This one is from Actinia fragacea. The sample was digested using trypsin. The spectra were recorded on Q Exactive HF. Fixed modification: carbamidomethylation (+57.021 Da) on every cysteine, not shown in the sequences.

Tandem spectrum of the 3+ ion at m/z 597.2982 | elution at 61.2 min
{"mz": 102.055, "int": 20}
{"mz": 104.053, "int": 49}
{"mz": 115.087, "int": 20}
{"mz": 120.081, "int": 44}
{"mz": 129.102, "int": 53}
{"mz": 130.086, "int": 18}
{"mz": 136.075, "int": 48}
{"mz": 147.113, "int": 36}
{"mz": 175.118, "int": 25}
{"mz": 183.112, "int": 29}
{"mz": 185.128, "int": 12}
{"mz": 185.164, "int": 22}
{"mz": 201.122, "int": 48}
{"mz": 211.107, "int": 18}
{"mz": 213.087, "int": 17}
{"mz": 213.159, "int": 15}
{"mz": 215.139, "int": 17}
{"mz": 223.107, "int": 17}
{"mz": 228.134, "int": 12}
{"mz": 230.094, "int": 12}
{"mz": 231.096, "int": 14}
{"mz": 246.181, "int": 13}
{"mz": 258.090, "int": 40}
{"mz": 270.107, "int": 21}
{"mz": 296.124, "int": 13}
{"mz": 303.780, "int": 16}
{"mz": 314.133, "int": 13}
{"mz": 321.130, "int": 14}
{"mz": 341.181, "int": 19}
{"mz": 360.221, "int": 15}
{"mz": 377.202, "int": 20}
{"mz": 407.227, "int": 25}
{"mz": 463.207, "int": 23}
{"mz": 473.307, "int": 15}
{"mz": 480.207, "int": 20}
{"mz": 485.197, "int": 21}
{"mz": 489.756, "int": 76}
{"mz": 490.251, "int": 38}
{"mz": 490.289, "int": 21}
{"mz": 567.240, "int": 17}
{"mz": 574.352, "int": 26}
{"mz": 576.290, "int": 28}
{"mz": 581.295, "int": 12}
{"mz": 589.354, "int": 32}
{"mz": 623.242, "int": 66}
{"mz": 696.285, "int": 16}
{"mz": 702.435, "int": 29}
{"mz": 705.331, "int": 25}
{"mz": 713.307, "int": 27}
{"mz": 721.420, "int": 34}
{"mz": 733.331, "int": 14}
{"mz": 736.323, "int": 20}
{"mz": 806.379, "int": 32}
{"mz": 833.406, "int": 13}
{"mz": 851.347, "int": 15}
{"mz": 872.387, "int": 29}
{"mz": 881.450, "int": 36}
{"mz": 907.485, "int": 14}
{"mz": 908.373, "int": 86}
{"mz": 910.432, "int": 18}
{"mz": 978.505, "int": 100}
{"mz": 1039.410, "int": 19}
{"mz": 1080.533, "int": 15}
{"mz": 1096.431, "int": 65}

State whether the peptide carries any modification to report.
None to report.

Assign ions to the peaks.
147.113  y1
246.181  y2
360.221  y3
473.307  y4
574.352  y5
721.420  y6
881.450  y7
978.505  y8
489.756  y8++
713.307  b7
129.102  y1-H2O
130.086  y1-NH3
211.107  b2-H2O
480.207  b5-H2O
696.285  b7-NH3
102.055  a1
201.122  a2
270.107  int(GPD)
296.124  int(PDT-H2O)
314.133  int(PDT)
733.331  int(PCFTLN)
120.081  immonium F

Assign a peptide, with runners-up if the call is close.
EVGPDTNVPCFTLNVK (99%)

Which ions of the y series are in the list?
y1, y2, y3, y4, y5, y6, y7 and y8.

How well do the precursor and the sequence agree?
Calculated m/z: 597.2978; error: +0.6 ppm.